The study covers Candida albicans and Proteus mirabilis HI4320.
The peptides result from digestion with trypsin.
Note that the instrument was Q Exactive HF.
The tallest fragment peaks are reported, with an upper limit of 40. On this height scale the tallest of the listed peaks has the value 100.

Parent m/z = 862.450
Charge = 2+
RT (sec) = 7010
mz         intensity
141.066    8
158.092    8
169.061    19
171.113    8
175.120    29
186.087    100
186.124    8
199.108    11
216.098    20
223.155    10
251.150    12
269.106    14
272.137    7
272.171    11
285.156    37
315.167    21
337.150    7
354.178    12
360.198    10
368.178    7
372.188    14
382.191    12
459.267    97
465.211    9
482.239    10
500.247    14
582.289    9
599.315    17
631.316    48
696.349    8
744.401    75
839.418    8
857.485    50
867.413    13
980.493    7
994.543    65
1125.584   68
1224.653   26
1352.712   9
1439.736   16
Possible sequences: {"ANVSQVMHIIGDVANR": "very high, 99%"}
Share of listed intensity explained: 93%
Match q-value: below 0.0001
Protein's organism: Proteus mirabilis
Observed mass: 1722.885 Da
Residues the ladder does not order: A1-N2, G11-D12, A14-N15
What each peak is: 158.092 (a2); 169.061 (b2-NH3); 171.113 (internal IG); 175.120 (y1); 186.087 (b2); 216.098 (internal SQ); 223.155 (internal HI-CO); 251.150 (internal HI); 269.106 (internal MH); 272.137 (y2-NH3); 285.156 (b3); 315.167 (internal VSQ); 354.178 (b4-H2O); 360.198 (y3); 368.178 (internal VMH); 372.188 (b4); 382.191 (internal MHI); 459.267 (y4); 482.239 (b5-H2O); 500.247 (b5); 582.289 (b6-NH3); 599.315 (b6); 631.316 (y6); 744.401 (y7); 839.418 (a8); 857.485 (y8); 867.413 (b8); 980.493 (b9); 994.543 (y9); 1125.584 (y10); 1224.653 (y11); 1352.712 (y12); 1439.736 (y13)